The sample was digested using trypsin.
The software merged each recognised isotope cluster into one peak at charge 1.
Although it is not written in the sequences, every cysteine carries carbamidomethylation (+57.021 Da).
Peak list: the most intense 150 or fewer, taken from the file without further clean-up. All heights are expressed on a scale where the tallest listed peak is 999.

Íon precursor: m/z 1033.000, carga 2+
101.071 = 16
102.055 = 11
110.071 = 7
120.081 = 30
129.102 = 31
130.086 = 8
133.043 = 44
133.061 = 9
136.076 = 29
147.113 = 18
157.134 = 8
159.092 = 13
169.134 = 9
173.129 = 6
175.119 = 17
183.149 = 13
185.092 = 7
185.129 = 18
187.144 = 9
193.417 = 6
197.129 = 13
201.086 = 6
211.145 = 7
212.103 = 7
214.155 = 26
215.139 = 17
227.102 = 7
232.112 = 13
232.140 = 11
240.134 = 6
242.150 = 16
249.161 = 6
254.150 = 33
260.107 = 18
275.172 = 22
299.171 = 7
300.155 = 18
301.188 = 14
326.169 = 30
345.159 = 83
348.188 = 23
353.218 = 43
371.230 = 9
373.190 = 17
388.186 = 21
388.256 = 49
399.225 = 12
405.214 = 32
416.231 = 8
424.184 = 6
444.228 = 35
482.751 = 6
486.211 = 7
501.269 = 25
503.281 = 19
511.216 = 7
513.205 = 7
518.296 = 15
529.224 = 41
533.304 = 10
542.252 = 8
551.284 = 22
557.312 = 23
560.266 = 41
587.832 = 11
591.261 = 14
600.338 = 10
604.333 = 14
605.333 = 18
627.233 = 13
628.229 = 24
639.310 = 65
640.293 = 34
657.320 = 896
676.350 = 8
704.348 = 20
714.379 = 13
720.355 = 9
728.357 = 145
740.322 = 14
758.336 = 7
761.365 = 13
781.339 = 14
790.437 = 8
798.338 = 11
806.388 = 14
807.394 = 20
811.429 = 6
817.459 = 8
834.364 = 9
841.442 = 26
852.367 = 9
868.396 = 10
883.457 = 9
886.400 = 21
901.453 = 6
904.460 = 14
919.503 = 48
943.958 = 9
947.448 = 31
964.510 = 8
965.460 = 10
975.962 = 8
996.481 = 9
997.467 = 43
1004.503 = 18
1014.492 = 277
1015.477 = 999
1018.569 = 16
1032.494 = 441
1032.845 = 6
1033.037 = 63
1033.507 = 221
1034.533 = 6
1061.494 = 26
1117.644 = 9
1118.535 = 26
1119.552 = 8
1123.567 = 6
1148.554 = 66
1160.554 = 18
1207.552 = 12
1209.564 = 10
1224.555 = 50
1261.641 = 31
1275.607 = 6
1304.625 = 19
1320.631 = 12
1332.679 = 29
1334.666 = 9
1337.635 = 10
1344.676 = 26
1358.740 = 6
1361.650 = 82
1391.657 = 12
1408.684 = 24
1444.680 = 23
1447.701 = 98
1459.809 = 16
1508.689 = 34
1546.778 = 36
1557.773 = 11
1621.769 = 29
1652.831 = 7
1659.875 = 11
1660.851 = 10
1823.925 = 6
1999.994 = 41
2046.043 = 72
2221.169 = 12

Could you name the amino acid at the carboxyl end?
Lysine, written K.

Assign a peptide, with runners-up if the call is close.
ALCVLM[+15.9949]GWNYLAPPDNSK
Confidence: 99%

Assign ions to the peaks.
129.102  y1-H2O
130.086  y1-NH3
133.043  immonium C(cam)
136.076  immonium Y
147.113  y1
157.134  a2
159.092  immonium W
185.129  b2
232.112  CV-CO internal
260.107  CV internal
345.159  b3
348.188  y3
373.190  LCV internal
416.231  a4
424.184  PPDN internal
444.228  b4
511.216  PPDNS internal
542.252  y5-H2O
557.312  b5
560.266  y5
639.310  y6-H2O
640.293  y6-NH3
657.320  y6
676.350  a6
704.348  b6
728.357  y7
761.365  b7
841.442  y8
947.448  b8
1004.503  y9
1061.494  b9
1160.554  b10-CH4SO
1224.555  b10
1304.625  y11
1337.635  b11
1344.676  b12-CH4SO
1361.650  y12
1391.657  b12-NH3
1408.684  b12
1444.680  y13-CH4SO
1508.689  y13
1557.773  y14-CH4SO
1621.769  y14

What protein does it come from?
Uncharacterized protein LOC104232798 (LOC104232798, A0A1U7X3W6, Nicotiana sylvestris), residues 323 to 340 (other genes whose proteins hold it: 1).

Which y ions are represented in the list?
y1, y3, y5, y6, y7, y8, y9, y11, y12, y13 and y14.

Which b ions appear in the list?
b2, b3, b4, b5, b6, b7, b8, b9, b10, b11 and b12.